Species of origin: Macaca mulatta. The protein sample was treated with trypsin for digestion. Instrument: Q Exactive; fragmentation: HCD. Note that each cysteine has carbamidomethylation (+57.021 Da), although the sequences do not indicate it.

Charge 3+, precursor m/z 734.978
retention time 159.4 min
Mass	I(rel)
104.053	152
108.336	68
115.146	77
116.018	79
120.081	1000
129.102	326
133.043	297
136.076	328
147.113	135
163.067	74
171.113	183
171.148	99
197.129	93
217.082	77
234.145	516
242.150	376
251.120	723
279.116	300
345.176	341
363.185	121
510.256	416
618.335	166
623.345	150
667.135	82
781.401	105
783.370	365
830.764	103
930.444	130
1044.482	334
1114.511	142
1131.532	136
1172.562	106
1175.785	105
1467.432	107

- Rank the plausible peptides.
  {"MFGSSVTDCSSNFCLFESK": "99%"}

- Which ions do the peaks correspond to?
  104.053 Imm-M, 120.081 Imm-F, 129.102 y1-H2O, 133.043 Imm-C(cam), 147.113 y1, 217.082 internal-TD, 234.145 y2, 251.120 a2, 279.116 b2, 345.176 y3-H2O, 363.185 y3, 510.256 y4, 623.345 y5, 783.370 y6, 930.444 y7, 1044.482 y8

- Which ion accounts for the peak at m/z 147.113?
  m/z 147.113 = y1; the last residue (K), charge 1+.

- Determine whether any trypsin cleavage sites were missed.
  None were missed.

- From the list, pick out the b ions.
  b2.